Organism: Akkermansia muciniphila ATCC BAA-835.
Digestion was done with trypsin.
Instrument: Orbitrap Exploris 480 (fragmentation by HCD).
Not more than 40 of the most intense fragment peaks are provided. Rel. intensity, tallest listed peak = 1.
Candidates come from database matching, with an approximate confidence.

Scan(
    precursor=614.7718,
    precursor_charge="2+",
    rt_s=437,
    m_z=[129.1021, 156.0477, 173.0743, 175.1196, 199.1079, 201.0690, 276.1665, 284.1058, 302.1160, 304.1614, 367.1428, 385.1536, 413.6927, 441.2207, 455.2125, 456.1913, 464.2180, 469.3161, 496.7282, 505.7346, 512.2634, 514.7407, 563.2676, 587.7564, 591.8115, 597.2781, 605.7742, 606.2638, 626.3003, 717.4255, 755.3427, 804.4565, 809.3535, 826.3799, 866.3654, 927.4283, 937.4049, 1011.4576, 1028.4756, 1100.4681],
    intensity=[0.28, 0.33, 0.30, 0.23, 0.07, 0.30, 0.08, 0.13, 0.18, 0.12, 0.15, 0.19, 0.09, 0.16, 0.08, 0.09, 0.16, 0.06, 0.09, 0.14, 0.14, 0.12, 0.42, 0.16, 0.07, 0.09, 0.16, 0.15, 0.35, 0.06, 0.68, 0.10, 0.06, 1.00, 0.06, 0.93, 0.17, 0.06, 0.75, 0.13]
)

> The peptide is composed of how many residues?
Residues: 11.

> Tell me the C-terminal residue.
Arginine, i.e. R.

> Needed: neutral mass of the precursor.
It comes to 1227.529 Da, via (m/z − 1.00728) × 2.

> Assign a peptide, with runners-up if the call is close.
CPTTAENAHER
Chance of being right: 99%
Lower-ranked matches: none

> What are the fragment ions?
173.0743 is a2; 175.1196 is y1; 199.1079 is int. PT; 201.0690 is b2; 284.1058 is b3-H2O; 302.1160 is b3; 304.1614 is y2; 385.1536 is b4-H2O; 413.6927 is y7++; 441.2207 is y3; 455.2125 is y8-H2O++; 456.1913 is b5-H2O; 464.2180 is y8++; 505.7346 is y9-H2O++; 514.7407 is y9++; 563.2676 is y10++; 606.2638 is p-NH3++; 626.3003 is y5; 755.3427 is y6; 809.3535 is y7-NH3; 826.3799 is y7; 927.4283 is y8; 1011.4576 is y9-NH3; 1028.4756 is y9

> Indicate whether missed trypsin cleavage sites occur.
None present.